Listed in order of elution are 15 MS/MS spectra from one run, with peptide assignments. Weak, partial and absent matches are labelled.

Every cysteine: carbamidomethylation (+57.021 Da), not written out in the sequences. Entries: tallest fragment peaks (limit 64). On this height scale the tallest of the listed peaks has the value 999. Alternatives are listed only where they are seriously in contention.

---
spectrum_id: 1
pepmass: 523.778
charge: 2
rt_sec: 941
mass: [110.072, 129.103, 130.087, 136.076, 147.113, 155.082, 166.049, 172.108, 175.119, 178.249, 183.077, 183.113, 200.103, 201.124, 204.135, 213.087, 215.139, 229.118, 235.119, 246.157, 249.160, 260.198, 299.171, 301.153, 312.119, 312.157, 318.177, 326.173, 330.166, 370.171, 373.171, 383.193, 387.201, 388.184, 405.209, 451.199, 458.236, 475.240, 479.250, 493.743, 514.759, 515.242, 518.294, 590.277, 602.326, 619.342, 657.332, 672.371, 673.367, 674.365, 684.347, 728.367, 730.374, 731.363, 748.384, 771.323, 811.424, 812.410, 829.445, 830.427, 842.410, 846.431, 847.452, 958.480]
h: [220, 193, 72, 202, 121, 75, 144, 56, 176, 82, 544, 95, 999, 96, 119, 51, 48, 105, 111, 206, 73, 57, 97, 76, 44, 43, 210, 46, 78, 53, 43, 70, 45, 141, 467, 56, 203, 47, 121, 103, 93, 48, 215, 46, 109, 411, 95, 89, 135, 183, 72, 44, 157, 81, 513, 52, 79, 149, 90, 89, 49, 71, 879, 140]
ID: AQVETLSNGK
ID confidence: 99%
Explained intensity: 65%
Bond coverage: 8 of 9
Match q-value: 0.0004
Precursor neutral mass: 1045.541 Da
Fragment matches:
129.103 → y(1)-H2O+
130.087 → y(1)-NH3+
147.113 → y(1)+
172.108 → a(2)+
183.077 → b(2)-NH3+
183.113 → internal-LS-H2O
200.103 → b(2)+
201.124 → internal-LS
204.135 → y(2)+
215.139 → internal-TL
229.118 → internal-VE
299.171 → b(3)+
301.153 → y(3)-NH3+
312.157 → internal-VET-H2O
318.177 → y(3)+
330.166 → internal-VET
387.201 → y(4)-H2O+
388.184 → y(4)-NH3+
405.209 → y(4)+
479.250 → y(9)-H2O++
518.294 → y(5)+
619.342 → y(6)+
730.374 → y(7)-H2O+
731.363 → y(7)-NH3+
748.384 → y(7)+
829.445 → y(8)-H2O+
830.427 → y(8)-NH3+
847.452 → y(8)+
958.480 → y(9)-NH3+

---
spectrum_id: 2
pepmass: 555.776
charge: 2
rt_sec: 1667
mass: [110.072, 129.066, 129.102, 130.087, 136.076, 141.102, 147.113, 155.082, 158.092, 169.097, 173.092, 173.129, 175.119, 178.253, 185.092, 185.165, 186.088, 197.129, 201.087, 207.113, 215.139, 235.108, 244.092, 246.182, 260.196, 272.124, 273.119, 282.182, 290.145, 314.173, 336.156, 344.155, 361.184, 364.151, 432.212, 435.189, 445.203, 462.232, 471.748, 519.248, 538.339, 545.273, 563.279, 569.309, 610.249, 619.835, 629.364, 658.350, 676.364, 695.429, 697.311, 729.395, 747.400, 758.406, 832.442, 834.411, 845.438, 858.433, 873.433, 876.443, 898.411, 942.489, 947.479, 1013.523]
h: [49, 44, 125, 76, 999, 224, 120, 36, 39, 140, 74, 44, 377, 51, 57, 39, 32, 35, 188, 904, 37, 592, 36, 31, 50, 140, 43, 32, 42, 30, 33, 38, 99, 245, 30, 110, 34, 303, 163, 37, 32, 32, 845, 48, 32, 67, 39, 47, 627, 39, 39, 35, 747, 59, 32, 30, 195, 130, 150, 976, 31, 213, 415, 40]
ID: YAEALTTADR
ID confidence: 99%
Explained intensity: 77%
Bond coverage: 9 of 9
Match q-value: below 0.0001
Precursor neutral mass: 1109.537 Da
Fragment matches:
136.076 → imm(Y)
155.082 → internal-TA-H2O
158.092 → y(1)-NH3+
173.092 → internal-TA
175.119 → y(1)+
197.129 → internal-LT-H2O
201.087 → internal-AE
207.113 → a(2)+
215.139 → internal-LT
235.108 → b(2)+
272.124 → internal-AEA
273.119 → y(2)-NH3+
290.145 → y(2)+
314.173 → internal-EAL
336.156 → a(3)+
344.155 → y(3)-NH3+
361.184 → y(3)+
364.151 → b(3)+
435.189 → b(4)+
445.203 → y(4)-NH3+
462.232 → y(4)+
545.273 → y(5)-H2O+
563.279 → y(5)+
658.350 → y(6)-H2O+
676.364 → y(6)+
729.395 → y(7)-H2O+
747.400 → y(7)+
858.433 → y(8)-H2O+
876.443 → y(8)+
947.479 → y(9)+

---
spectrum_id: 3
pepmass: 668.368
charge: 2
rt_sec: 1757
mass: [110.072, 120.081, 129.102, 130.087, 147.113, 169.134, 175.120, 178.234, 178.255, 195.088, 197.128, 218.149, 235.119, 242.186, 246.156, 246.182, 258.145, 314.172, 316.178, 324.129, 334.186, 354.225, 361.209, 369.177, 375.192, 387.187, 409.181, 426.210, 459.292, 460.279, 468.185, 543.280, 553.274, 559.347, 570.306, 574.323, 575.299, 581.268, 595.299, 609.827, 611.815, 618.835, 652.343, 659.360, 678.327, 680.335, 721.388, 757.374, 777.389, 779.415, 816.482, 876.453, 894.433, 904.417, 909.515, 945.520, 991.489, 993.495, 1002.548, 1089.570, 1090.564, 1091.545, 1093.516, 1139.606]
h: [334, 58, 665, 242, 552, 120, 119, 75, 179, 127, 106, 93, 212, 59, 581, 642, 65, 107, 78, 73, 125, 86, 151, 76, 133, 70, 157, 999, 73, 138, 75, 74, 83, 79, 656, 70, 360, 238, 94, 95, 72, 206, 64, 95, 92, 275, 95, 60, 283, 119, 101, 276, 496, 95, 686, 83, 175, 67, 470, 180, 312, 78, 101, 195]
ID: VPHGESGIVVDVK
ID confidence: 99%
Explained intensity: 51%
Bond coverage: 10 of 12
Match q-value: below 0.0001
Precursor neutral mass: 1334.721 Da
Fragment matches:
110.072 → imm(H)
129.102 → y(1)-H2O+
130.087 → y(1)-NH3+
147.113 → y(1)+
169.134 → a(2)+
195.088 → internal-HG
197.128 → b(2)+
235.119 → internal-PH
246.182 → y(2)+
258.145 → internal-SGI
314.172 → internal-VVD
316.178 → b(3)-H2O+
324.129 → internal-HGE
334.186 → b(3)+
361.209 → y(3)+
387.187 → internal-ESGI
460.279 → y(4)+
559.347 → y(5)+
570.306 → y(11)++
609.827 → y(12)-H2O++
618.835 → y(12)++
659.360 → precursor-H2O++
777.389 → b(8)+
816.482 → y(8)+
876.453 → b(9)+
945.520 → y(9)+
1002.548 → y(10)+
1090.564 → b(11)+
1139.606 → y(11)+
Probable second peptide in the scan: LKEQDFDGAIAK [z=2] - y(2)+ 218.149, b(2)+ 242.186, y(5)+ 459.292, y(6)+ 574.323, y(7)+ 721.388, y(10)+ 1093.516

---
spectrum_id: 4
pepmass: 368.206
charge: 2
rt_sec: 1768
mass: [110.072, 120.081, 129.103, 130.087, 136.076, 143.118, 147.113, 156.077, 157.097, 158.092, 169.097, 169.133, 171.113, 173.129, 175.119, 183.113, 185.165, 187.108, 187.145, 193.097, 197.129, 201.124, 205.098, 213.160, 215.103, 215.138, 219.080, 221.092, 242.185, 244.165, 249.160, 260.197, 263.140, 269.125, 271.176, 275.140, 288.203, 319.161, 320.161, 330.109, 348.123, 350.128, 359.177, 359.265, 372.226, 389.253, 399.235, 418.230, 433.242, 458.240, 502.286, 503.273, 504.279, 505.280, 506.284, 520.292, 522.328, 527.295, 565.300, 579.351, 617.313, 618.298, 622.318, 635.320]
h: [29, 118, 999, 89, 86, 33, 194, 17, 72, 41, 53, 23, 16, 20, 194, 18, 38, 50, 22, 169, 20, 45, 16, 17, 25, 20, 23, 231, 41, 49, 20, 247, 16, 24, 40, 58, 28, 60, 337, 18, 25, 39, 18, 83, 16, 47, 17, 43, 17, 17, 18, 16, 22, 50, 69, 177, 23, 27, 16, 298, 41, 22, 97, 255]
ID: LGFVGDK
ID confidence: 90%
Explained intensity: 33%
Bond coverage: 5 of 6
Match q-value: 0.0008
Precursor neutral mass: 734.397 Da
Fragment matches:
120.081 → imm(F)
129.103 → y(1)-H2O+
130.087 → y(1)-NH3+
143.118 → a(2)+
147.113 → y(1)+
171.113 → b(2)+
319.161 → y(3)+
399.235 → b(4)-H2O+
418.230 → y(4)+
565.300 → y(5)+
622.318 → y(6)+

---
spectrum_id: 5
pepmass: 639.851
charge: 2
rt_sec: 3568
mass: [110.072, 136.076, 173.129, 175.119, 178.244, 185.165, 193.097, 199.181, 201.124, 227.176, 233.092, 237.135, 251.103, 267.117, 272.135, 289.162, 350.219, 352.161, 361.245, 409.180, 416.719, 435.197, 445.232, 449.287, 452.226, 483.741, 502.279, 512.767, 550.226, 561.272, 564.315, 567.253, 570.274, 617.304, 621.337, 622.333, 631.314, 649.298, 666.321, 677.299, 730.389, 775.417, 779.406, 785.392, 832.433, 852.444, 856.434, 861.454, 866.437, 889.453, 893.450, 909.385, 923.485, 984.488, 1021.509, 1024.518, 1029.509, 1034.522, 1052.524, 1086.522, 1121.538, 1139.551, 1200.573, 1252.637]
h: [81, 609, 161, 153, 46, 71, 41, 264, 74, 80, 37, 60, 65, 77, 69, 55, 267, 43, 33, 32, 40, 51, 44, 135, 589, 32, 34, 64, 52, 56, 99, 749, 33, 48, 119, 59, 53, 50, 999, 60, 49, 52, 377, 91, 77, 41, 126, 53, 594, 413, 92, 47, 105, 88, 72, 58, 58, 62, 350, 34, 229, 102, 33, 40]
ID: LIEAENTFTIK
ID confidence: 90%
Explained intensity: 10%
Bond coverage: 4 of 10
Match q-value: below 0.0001
Precursor neutral mass: 1277.687 Da
Fragment matches:
199.181 → a(2)+
227.176 → b(2)+
361.245 → y(3)+
852.444 → y(7)+
923.485 → y(8)+
1034.522 → y(9)-H2O+
1052.524 → y(9)+
Probable second peptide in the scan: LVHVDGPGGGYSLVDYNR [z=3] - y(1)+ 175.119, y(2)+ 289.162, b(3)+ 350.219, b(4)+ 449.287, y(3)+ 452.226, b(5)+ 564.315, y(4)+ 567.253, b(6)+ 621.337, y(5)+ 666.321, y(6)+ 779.406, b(9)+ 832.433, y(7)+ 866.437, b(10)+ 889.453, y(9)+ 1086.522, b(12)+ 1139.551, y(11)+ 1200.573, b(13)+ 1252.637

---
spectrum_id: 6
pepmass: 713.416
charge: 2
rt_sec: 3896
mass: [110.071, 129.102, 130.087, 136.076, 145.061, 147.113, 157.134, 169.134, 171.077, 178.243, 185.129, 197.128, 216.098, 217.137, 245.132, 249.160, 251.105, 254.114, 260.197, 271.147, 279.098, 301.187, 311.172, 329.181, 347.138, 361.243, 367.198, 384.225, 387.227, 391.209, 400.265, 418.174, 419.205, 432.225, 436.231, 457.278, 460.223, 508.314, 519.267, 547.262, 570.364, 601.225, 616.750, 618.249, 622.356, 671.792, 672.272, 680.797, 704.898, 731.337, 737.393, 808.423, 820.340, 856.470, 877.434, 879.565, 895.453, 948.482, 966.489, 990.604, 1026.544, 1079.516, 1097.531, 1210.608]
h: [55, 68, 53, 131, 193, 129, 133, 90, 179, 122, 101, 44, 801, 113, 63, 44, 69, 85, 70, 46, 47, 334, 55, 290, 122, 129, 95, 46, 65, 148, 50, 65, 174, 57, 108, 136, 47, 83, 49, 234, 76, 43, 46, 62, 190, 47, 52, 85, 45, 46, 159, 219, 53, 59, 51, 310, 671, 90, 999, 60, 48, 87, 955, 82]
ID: [Gln->pyro-Glu]-QLGHQPLVIGPGVK
ID confidence: 90%
Explained intensity: 17%
Bond coverage: 5 of 13
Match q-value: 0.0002
From protein: Type III pantothenate kinase (coaX, Q2RM55)
Taxon: Moorella thermoacetica
Precursor neutral mass: 1424.817 Da
Fragment matches:
110.071 → imm(H)
129.102 → y(1)-H2O+
130.087 → y(1)-NH3+
147.113 → y(1)+
197.128 → a(2)+
391.209 → a(4)+
419.205 → b(4)+
457.278 → y(5)+
519.267 → a(5)+
547.262 → b(5)+
570.364 → y(6)+
704.898 → precursor-NH3++
856.470 → b(8)+
879.565 → y(9)+
990.604 → y(10)-NH3+
Probable second peptide in the scan: SGAIMASADNFTIK [z=2] - b(2)+ 145.061, b(3)+ 216.098, y(2)+ 260.197, b(4)+ 329.181, y(3)+ 361.243, b(5)+ 460.223, y(4)+ 508.314, y(5)+ 622.356, y(7)+ 808.423, y(8)+ 895.453, y(9)+ 966.489, y(10)+ 1097.531, y(11)+ 1210.608

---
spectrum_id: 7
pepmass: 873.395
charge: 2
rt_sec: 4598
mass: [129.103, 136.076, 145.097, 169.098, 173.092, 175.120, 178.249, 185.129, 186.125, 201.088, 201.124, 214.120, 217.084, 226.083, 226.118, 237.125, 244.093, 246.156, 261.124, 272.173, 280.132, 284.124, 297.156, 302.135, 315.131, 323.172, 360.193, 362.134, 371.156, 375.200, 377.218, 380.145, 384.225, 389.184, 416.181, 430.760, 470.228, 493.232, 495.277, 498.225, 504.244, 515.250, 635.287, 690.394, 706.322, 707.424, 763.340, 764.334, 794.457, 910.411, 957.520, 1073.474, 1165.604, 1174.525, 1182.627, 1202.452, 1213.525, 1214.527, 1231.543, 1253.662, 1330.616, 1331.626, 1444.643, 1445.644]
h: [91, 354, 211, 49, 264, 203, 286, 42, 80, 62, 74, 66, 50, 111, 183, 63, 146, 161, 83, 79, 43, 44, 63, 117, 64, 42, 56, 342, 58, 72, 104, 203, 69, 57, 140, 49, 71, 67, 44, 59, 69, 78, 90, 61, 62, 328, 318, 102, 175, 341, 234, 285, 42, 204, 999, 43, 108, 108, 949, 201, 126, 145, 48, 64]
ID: TAENVGTYFGAMEEAR
ID confidence: 99%
Explained intensity: 54%
Bond coverage: 14 of 15
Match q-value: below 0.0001
Precursor neutral mass: 1744.775 Da
Fragment matches:
136.076 → imm(Y)
145.097 → a(2)+
173.092 → b(2)+
175.120 → y(1)+
186.125 → internal-NV-CO
201.088 → internal-AE
214.120 → internal-NV
226.083 → internal-EN-H2O
244.093 → internal-EN
246.156 → y(2)+
284.124 → b(3)-H2O+
302.135 → b(3)+
315.131 → internal-AEN
375.200 → y(3)+
416.181 → b(4)+
498.225 → b(5)-NH3+
504.244 → y(4)+
515.250 → b(5)+
635.287 → y(5)+
706.322 → y(6)+
763.340 → y(7)+
910.411 → y(8)+
1073.474 → y(9)+
1174.525 → y(10)+
1213.525 → y(11)-H2O+
1214.527 → y(11)-NH3+
1231.543 → y(11)+
1330.616 → y(12)+
1331.626 → y(12)+ isotope
1444.643 → y(13)+
1445.644 → y(13)+ isotope
Probable second peptide in the scan: DTYLAPQYSPPQLPR [z=2] - b(2)+ 217.084, y(2)+ 272.173, b(3)+ 380.145, b(4)+ 493.232, y(6)+ 707.424, y(7)+ 794.457, y(8)+ 957.520, y(10)+ 1182.627, y(11)+ 1253.662

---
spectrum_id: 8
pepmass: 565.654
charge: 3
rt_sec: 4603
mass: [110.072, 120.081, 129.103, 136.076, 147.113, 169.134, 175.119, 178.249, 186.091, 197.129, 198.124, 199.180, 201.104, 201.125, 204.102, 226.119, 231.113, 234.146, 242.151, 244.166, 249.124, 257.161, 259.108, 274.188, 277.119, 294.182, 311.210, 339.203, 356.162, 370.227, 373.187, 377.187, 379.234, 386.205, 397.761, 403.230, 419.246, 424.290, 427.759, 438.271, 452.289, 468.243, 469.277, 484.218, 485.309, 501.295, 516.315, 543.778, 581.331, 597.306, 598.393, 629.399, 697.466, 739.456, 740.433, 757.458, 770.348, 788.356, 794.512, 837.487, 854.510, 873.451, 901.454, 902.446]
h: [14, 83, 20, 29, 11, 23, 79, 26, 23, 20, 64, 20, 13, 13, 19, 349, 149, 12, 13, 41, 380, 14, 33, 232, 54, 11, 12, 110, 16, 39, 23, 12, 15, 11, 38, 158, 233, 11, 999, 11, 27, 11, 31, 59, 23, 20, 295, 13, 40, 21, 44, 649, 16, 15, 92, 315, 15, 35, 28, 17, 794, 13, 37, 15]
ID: SIEHYTGLPVLGALPK
ID confidence: 90%
Explained intensity: 6%
Bond coverage: 8 of 15
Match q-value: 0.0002
Precursor neutral mass: 1693.940 Da
Fragment matches:
110.072 → imm(H)
129.103 → y(1)-H2O+
136.076 → imm(Y)
147.113 → y(1)+
201.125 → b(2)+
244.166 → y(2)+
397.761 → y(8)++
485.309 → y(5)+
598.393 → y(6)+
697.466 → y(7)+
770.348 → b(7)-H2O+
788.356 → b(7)+
794.512 → y(8)+
873.451 → a(8)+
901.454 → b(8)+
Probable second peptide in the scan: EFPQLIEVR [z=2] - y(1)+ 175.119, y(2)+ 274.188, b(2)+ 277.119, y(3)+ 403.230, y(4)+ 516.315, y(5)+ 629.399, y(6)+ 757.458, y(7)+ 854.510

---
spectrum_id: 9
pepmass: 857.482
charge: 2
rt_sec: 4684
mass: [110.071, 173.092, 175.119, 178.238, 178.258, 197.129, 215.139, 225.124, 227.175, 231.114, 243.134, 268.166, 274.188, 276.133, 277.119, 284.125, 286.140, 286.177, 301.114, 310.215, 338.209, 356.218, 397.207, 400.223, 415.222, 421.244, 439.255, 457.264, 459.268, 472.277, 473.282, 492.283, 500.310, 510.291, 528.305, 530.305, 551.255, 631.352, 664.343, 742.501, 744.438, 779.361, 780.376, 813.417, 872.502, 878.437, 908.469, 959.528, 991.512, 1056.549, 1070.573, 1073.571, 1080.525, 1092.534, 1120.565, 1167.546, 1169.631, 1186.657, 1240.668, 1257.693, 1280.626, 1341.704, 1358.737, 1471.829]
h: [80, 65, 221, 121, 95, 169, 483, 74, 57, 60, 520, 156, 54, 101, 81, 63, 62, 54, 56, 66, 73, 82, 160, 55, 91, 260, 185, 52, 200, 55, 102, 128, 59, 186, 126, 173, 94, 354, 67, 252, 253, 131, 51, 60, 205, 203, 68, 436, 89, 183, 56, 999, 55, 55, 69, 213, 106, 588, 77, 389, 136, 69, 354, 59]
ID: ELLTAINSQLTAGQVR
ID confidence: 99%
Explained intensity: 67%
Bond coverage: 13 of 15
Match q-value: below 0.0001
Precursor neutral mass: 1712.949 Da
Fragment matches:
173.092 → internal-TA
175.119 → y(1)+
215.139 → a(2)+
225.124 → b(2)-H2O+
227.175 → internal-LL
243.134 → b(2)+
268.166 → internal-LTA-H2O
274.188 → y(2)+
286.177 → internal-LTA
338.209 → b(3)-H2O+
356.218 → b(3)+
439.255 → b(4)-H2O+
457.264 → b(4)+
459.268 → y(4)+
500.310 → a(5)+
510.291 → b(5)-H2O+
528.305 → b(5)+
530.305 → y(5)+
631.352 → y(6)+
744.438 → y(7)+
872.502 → y(8)+
959.528 → y(9)+
1056.549 → y(10)-NH3+
1073.571 → y(10)+
1169.631 → y(11)-NH3+
1186.657 → y(11)+
1240.668 → y(12)-NH3+
1257.693 → y(12)+
1341.704 → y(13)-NH3+
1358.737 → y(13)+
1471.829 → y(14)+

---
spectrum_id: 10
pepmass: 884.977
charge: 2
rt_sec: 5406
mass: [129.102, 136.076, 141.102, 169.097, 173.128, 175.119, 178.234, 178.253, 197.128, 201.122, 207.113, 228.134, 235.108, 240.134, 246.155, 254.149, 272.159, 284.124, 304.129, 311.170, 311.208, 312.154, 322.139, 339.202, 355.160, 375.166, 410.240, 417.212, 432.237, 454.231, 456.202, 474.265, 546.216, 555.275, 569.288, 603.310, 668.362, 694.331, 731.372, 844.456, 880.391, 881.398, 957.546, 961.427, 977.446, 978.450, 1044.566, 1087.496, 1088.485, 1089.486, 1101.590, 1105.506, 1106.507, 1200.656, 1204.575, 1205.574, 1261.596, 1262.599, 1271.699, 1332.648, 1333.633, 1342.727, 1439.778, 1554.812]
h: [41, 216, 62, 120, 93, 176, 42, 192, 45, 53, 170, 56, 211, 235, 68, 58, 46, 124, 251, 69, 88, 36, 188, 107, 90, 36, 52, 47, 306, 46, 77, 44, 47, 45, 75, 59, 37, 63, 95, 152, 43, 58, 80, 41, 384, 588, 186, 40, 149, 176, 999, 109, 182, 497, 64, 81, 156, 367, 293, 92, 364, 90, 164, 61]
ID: ITDPAAVGSLLQEEVAR
ID confidence: 99%
Explained intensity: 41%
Bond coverage: 14 of 16
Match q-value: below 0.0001
Precursor neutral mass: 1767.939 Da
Fragment matches:
175.119 → y(1)+
197.128 → b(2)-H2O+
228.134 → internal-AVG
240.134 → internal-PAA
246.155 → y(2)+
284.124 → internal-DPA
312.154 → b(3)-H2O+
339.202 → internal-PAAV
355.160 → internal-DPAA
474.265 → y(4)+
569.288 → b(6)+
603.310 → y(5)+
668.362 → b(7)+
731.372 → y(6)+
844.456 → y(7)+
957.546 → y(8)+
1044.566 → y(9)+
1101.590 → y(10)+
1200.656 → y(11)+
1271.699 → y(12)+
1342.727 → y(13)+
1439.778 → y(14)+
1554.812 → y(15)+
Probable second peptide in the scan: YASIAGVQPGEFDWAR [z=2] - b(2)+ 235.108, b(3)+ 322.139, y(3)+ 432.237, y(5)+ 694.331, y(7)+ 880.391, y(8)+ 977.446, y(9)+ 1105.506, y(10)+ 1204.575, y(11)+ 1261.596

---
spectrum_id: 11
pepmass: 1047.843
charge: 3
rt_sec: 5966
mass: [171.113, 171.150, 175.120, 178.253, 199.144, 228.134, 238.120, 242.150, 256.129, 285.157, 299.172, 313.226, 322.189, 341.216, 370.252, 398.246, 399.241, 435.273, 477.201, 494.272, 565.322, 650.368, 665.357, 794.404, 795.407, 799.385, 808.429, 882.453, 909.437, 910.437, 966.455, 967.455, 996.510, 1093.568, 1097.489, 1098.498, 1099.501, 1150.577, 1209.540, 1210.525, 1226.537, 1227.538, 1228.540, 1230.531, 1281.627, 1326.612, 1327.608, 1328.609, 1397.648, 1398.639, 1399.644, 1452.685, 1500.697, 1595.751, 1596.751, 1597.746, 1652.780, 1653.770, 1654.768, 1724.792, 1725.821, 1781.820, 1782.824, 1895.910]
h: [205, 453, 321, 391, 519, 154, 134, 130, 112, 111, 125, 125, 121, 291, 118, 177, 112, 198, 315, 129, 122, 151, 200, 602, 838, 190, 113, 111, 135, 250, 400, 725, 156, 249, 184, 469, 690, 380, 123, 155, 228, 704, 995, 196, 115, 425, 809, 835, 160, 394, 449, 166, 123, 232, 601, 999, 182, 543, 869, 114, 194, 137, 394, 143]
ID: IPDDLGTAVNVQTM[Oxidation]AFGNMGPTSGTGVAFTR
ID confidence: 80%
Next best: IPDELGTAVNVQSM[Oxidation]AFGNMGPTSGTGVAFTR (10%)
More than one sequence is compatible with the scan.
Precursor neutral mass: 3140.507 Da
Fragment matches for the leading candidate:
175.120 → y(1)+
494.272 → y(4)+
650.368 → y(6)+
808.429 → y(8)+
882.453 → b(9)+
909.437 → y(18)++
996.510 → b(10)+
1093.568 → y(11)+
1150.577 → y(12)+
1281.627 → y(13)+
1399.644 → y(28)-H2O++
1452.685 → y(15)+
1652.780 → y(17)-H2O+
1653.770 → y(17)-NH3+
1654.768 → y(17)-NH3+ isotope

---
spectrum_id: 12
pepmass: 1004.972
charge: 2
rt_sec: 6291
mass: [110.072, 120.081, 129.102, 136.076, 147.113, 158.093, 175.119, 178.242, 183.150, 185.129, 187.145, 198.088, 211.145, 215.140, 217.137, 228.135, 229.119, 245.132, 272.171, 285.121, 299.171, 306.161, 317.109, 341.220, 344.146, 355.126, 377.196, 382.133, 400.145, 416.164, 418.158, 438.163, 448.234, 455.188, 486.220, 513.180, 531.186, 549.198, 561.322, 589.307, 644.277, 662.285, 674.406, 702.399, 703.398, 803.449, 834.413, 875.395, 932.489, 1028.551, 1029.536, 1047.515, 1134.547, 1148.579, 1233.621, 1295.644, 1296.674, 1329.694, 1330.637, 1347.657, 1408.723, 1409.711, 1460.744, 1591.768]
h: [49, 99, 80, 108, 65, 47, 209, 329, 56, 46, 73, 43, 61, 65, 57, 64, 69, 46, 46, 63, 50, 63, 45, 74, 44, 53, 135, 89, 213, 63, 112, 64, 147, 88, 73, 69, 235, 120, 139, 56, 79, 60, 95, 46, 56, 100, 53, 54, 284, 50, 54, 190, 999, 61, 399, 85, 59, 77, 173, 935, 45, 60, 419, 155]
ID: DSGGTMINVSDEEILAAMR
ID confidence: 99%
Explained intensity: 69%
Bond coverage: 15 of 18
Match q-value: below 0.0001
Precursor neutral mass: 2007.929 Da
Fragment matches:
158.093 → y(1)-NH3+
175.119 → y(1)+
185.129 → internal-LA
217.137 → internal-MI-CO
228.135 → internal-IN
245.132 → internal-MI
306.161 → y(2)+
317.109 → b(4)+
377.196 → y(3)+
400.145 → b(5)-H2O+
418.158 → b(5)+
448.234 → y(4)+
531.186 → b(6)-H2O+
549.198 → b(6)+
561.322 → y(5)+
644.277 → b(7)-H2O+
662.285 → b(7)+
674.406 → y(6)+
803.449 → y(7)+
875.395 → b(9)+
932.489 → y(8)+
1047.515 → y(9)+
1134.547 → y(10)+
1233.621 → y(11)+
1330.637 → y(12)-NH3+
1347.657 → y(12)+
1460.744 → y(13)+
1591.768 → y(14)+

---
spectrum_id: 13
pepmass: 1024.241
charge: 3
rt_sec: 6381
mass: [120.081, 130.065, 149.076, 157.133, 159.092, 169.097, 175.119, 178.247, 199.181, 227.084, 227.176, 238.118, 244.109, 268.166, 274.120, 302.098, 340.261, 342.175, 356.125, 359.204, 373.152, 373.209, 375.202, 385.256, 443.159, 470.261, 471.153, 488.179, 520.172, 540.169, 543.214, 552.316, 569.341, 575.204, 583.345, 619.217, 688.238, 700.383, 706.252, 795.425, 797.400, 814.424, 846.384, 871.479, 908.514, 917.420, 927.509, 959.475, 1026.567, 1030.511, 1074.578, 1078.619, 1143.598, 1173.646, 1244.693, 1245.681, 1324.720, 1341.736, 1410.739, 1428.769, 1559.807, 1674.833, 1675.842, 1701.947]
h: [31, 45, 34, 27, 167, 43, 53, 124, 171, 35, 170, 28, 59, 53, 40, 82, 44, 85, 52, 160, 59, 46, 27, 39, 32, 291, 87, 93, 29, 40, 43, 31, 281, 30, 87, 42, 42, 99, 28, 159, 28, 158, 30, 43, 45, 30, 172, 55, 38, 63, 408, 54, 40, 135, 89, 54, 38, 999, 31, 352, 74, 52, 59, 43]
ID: IIIAGGFGNYLHIPNAVEIGLLPDLPPEK
ID confidence: 90%
Explained intensity: 20%
Bond coverage: 9 of 28
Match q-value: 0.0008
Precursor neutral mass: 3069.701 Da
Fragment matches:
120.081 → imm(F)
199.181 → a(2)+
227.176 → b(2)+
340.261 → b(3)+
373.209 → y(3)+
470.261 → y(4)+
583.345 → y(5)+
795.425 → y(7)+
908.514 → y(8)+
1078.619 → y(10)+
1244.693 → b(24)++
1701.947 → y(16)+

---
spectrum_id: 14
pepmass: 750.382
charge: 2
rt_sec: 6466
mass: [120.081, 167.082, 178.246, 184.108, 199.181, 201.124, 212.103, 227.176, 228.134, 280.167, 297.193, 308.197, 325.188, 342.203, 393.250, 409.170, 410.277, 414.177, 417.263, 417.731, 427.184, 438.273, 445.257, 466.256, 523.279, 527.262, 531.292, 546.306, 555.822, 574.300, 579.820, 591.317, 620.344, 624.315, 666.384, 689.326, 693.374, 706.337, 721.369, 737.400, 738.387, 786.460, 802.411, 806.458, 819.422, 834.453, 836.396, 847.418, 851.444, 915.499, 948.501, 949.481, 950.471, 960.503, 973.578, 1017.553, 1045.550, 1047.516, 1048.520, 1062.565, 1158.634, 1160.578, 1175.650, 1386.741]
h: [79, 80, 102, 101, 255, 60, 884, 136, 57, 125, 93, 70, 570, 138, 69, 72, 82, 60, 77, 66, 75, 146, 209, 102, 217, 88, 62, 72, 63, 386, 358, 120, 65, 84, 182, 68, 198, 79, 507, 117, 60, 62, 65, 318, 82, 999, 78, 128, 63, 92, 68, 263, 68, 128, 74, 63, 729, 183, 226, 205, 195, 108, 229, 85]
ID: [Gln->pyro-Glu]-QLDSILSDIGADAAK
ID confidence: 60%
Precursor neutral mass: 1498.749 Da
Fragment matches:
201.124 → y(2)-NH3+
409.170 → b(4)-H2O+
427.184 → b(4)+
847.418 → y(9)+
950.471 → b(9)-H2O+
960.503 → y(10)+

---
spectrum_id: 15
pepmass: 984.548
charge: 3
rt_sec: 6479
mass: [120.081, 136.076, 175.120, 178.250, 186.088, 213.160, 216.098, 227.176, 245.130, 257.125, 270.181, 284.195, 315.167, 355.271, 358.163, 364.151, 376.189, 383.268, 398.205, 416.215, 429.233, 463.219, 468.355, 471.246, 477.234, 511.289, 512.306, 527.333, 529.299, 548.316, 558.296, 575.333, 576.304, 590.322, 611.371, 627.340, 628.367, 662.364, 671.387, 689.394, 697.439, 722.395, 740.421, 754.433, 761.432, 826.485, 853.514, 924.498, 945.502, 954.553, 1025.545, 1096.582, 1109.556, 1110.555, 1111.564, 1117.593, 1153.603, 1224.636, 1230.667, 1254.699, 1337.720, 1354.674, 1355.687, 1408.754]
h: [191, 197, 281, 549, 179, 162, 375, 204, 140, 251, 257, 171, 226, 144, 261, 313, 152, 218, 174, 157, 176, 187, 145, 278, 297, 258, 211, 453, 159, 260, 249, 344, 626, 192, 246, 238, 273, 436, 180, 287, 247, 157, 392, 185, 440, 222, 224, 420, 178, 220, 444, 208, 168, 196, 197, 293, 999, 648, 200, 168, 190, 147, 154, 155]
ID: TNVTLVFSANQALLAALAGATYVSPFVGR
ID confidence: 90%
Explained intensity: 43%
Bond coverage: 16 of 28
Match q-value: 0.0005
Precursor neutral mass: 2950.622 Da
Fragment matches:
120.081 → imm(F)
136.076 → imm(Y)
175.120 → y(1)+
186.088 → internal-AN
213.160 → internal-LV
216.098 → b(2)+
227.176 → internal-LL
245.130 → internal-PF
315.167 → b(3)+
398.205 → b(4)-H2O+
416.215 → b(4)+
511.289 → b(5)-H2O+
529.299 → b(5)+
575.333 → y(5)+
628.367 → b(6)+
662.364 → y(6)+
761.432 → y(7)+
924.498 → y(8)+
1025.545 → y(9)+
1096.582 → y(10)+
1153.603 → y(11)+
1224.636 → y(12)+
1337.720 → y(13)+
1408.754 → y(14)+

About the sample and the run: The specimen is from Moorella thermoacetica ATCC 39073. Sample details: strain: ATCC 39073. Proteins were subjected to digestion with trypsin. Acquired on Orbitrap Fusion Lumos with HCD.